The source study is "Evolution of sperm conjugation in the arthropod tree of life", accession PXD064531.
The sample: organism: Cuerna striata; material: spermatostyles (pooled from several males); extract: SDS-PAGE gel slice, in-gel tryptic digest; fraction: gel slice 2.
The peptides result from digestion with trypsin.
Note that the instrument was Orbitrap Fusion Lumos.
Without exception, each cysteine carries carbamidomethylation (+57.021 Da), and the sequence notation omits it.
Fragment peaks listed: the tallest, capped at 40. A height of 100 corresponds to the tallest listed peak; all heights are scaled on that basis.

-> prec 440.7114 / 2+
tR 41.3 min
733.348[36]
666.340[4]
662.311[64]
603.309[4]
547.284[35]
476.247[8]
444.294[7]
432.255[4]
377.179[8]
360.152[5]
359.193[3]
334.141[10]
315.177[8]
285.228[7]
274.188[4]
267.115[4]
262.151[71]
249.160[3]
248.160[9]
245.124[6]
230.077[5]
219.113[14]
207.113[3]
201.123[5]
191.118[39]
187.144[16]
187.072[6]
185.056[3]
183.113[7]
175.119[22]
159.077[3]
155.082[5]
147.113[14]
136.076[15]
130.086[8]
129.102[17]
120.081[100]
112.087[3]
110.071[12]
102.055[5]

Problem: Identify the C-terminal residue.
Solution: R = arginine.

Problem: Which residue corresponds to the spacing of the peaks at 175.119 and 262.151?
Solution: The peaks are 87.032 apart, matching serine (S) with residue mass 87.032.

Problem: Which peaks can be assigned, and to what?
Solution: 112.087 R-NH3 immonium, 120.081 F immonium, 159.077 int AD-CO, 175.119 y1+, 187.072 int AD, 191.118 a2+, 219.113 b2+, 245.124 y2-NH3+, 262.151 y2+, 334.141 b3+, 360.152 y3-NH3+, 377.179 y3+, 476.247 y4+, 547.284 y5+, 662.311 y6+, 733.348 y7+

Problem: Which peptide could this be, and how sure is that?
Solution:
1) FADAVDSR - 99%

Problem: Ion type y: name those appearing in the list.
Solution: y1, y2, y3, y4, y5, y6 and y7.